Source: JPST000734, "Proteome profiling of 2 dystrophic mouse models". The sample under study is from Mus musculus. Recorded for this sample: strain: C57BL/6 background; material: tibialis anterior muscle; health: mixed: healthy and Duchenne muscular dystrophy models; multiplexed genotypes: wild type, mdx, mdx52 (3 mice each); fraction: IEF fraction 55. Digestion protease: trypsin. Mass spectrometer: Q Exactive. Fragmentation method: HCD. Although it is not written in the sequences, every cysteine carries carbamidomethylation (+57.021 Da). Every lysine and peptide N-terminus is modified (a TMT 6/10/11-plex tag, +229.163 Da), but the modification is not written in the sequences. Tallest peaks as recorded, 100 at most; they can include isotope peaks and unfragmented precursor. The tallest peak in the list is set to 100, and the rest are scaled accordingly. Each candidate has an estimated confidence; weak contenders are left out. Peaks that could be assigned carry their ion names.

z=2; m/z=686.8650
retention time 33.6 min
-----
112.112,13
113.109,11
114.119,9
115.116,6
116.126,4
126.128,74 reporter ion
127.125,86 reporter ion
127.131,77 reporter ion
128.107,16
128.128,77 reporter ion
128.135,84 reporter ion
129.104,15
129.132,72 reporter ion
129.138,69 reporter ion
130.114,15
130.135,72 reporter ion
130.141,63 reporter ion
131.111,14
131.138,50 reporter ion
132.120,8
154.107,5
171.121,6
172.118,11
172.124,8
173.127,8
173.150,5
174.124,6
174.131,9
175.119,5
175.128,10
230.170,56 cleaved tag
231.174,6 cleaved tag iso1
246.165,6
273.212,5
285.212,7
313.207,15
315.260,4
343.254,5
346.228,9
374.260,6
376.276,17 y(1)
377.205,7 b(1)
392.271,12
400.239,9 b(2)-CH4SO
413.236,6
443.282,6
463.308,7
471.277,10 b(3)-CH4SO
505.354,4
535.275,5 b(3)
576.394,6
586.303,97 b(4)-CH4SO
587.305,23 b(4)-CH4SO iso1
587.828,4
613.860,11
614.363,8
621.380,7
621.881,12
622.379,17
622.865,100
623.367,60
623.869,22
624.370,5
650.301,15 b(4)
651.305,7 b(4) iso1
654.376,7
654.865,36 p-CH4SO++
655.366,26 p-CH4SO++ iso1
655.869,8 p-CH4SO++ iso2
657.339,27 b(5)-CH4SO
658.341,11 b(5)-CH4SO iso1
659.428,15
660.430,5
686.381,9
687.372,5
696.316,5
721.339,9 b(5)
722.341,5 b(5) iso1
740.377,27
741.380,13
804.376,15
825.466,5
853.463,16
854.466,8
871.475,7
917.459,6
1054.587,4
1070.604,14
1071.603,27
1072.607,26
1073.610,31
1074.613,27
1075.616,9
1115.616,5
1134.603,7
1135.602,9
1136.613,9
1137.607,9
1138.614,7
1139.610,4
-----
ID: M[Oxidation]SADAM[Dioxidation]LK
P(correct): 40%